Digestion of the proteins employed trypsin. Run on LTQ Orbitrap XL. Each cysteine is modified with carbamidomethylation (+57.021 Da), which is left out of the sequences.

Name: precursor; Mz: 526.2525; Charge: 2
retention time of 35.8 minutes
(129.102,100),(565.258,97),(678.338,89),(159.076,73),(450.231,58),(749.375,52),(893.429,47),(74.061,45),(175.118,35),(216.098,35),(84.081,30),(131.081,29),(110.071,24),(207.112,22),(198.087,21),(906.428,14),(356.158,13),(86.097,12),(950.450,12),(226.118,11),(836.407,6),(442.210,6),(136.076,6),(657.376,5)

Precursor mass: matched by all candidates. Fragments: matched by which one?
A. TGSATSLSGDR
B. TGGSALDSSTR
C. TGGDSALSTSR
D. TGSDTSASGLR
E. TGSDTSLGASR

Choice B, TGGSALDSSTR. b and y ions that find a matching peak: 4 for A, 10 for B, 7 for C, 4 for D and 4 for E.

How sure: confident, 99%
Peak assignments:
74.061 → a1
86.097 → imm L/I
131.081 → a2
159.076 → b2
175.118 → y1
198.087 → b3-H2O
216.098 → b3
356.158 → b5-H2O
450.231 → y4
565.258 → y5
678.338 → y6
749.375 → y7
836.407 → y8
893.429 → y9
950.450 → y10